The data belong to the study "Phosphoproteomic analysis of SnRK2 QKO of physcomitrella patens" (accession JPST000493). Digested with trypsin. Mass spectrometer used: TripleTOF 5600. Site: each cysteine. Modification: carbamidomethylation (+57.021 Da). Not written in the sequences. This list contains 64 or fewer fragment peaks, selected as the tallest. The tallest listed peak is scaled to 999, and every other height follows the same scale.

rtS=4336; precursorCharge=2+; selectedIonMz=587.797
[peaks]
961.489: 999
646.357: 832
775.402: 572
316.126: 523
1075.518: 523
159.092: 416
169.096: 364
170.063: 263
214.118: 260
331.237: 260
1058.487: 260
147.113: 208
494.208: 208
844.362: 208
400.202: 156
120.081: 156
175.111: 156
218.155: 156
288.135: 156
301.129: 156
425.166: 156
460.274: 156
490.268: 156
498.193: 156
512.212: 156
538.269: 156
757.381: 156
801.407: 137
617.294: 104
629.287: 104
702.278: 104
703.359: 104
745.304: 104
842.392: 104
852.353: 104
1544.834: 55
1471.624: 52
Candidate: VNWEWELAK (confident, 99%)
Modifications: none
Elemental formula: C56H79N13O15
Backbone bonds with an ion: 7 of 8
Neutral mass: 1173.579 Da
Residues whose order the peaks leave open: L7-A8
Interpreted peaks:
y1 147.113
immonium W 159.092
b2 214.118
internal NW 301.129
y3 331.237
b3 400.202
y4 460.274
b4-17 512.212
y8^2+ 538.269
y5 646.357
y6-18 757.381
y6 775.402
b6 844.362
y7 961.489
y8-17 1058.487
y8 1075.518